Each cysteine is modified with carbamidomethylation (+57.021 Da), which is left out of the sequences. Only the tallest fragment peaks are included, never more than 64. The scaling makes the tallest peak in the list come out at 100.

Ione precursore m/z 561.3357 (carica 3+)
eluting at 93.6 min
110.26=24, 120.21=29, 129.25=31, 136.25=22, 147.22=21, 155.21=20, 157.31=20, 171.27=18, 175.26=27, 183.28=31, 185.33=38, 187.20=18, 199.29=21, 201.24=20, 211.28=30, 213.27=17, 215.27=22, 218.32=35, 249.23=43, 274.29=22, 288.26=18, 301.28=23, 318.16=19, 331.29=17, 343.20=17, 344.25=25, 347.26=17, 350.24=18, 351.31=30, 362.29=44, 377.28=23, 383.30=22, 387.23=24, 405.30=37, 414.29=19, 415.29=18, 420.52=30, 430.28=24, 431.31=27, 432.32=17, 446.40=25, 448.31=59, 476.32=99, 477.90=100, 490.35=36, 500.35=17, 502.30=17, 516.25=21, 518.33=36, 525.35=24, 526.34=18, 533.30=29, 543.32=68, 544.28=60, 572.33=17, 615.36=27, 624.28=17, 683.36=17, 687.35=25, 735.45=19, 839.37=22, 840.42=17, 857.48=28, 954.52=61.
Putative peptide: IGSFIPIPGIDAAVLAK, 98%
Theoretical neutral mass: 1680.9814 Da; Precursor mass error: +2.3 ppm; Intensity explained: 29%; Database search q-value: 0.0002; Measured neutral mass: 1680.985 Da; Residues whose order the peaks leave open: I1-G2, S3-F4, G9-I10
Peak annotations: 477.90 [y10^2]; 954.52 [y10]; 405.30 [b4]; 518.33 [b5]; 218.32 [y2]; 120.21 [imm. F]; 857.48 [y9]; 615.36 [b6]; 687.35 [y7]; 344.25 [y7^2]; 387.23 [b4-H2O]; 430.28 [y4]; 147.22 [y1]; 171.27 [b2]; 500.35 [b5-H2O]; 572.33 [y6]; 331.29 [y3]

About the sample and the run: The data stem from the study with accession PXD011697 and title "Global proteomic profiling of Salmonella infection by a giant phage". This one is from Salmonella phage SPN3US. Proteolysis: trypsin. Recorded on Orbitrap Fusion Lumos. Fragment masses are of low resolution, good to about 0.5 m/z.